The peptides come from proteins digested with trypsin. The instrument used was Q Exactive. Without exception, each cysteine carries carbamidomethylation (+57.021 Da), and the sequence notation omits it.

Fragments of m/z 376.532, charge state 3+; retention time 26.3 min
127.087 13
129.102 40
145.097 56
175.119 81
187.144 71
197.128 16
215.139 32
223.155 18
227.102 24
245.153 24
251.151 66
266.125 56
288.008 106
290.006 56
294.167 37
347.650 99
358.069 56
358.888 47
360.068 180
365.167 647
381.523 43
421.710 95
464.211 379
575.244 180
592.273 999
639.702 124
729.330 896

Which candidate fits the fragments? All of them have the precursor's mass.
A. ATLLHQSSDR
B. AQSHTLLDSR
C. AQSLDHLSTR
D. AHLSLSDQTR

Which one? A, ATLLHQSSDR. b and y ions matched to peaks: 6 for A, 1 for B, 1 for C and 1 for D.

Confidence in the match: 99%
Fragment matches: y(5) = 592.273, y(6) = 729.330, y(6)^2+ = 365.167, y(4) = 464.211, y(5)-NH3 = 575.244, y(7)^2+ = 421.710, y(1) = 175.119, internal TL-CO = 187.144, internal LH = 251.151, internal HQ = 266.125, a(2) = 145.097, internal TL = 215.139, internal LH-CO = 223.155, internal TL-H2O = 197.128